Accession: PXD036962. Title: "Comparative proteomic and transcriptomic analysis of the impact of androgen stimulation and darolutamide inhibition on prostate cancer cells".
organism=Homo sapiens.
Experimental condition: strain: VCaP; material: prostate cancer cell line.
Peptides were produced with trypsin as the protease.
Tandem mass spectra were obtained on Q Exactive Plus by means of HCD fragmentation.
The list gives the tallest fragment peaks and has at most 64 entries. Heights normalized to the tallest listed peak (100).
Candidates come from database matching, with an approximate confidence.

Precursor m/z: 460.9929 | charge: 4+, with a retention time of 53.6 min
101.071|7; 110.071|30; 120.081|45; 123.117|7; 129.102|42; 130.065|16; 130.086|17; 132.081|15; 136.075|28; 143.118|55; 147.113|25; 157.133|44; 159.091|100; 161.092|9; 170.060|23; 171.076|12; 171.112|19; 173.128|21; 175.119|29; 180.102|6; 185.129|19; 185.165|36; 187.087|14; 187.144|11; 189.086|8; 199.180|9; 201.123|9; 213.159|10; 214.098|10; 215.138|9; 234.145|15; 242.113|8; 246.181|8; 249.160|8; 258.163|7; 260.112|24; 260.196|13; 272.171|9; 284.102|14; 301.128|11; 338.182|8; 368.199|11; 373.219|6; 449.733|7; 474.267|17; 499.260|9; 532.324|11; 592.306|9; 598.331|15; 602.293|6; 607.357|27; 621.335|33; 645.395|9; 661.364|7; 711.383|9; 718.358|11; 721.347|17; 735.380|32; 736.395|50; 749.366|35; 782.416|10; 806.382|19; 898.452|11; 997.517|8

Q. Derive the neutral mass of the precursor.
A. With 1.00728 as the proton mass, (m/z − 1.00728) × 4 = 1839.942 Da.

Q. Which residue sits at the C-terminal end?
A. The residue is lysine (K).

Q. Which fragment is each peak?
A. 101.071 Imm-Q, 110.071 Imm-H, 129.102 y1-18, 130.086 y1-17, 136.075 Imm-Y, 147.113 y1, 159.091 Imm-W, 185.165 a2, 213.159 b2, 234.145 y2, 368.199 y6^2+, 449.733 y7^2+, 499.260 y8^2+, 592.306 y9^2+, 598.331 y5, 718.358 y6-17, 735.380 y6, 806.382 y13-17^2+, 898.452 y7, 997.517 y8

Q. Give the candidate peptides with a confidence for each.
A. VITSAWWVYHHQVSK
Conf.: very high

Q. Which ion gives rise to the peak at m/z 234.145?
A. m/z: 234.145 | Ion: y2 | Description: the last 2 residues (SK), charge 1+

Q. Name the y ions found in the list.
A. y1, y2, y5, y6, y7, y8 and y9.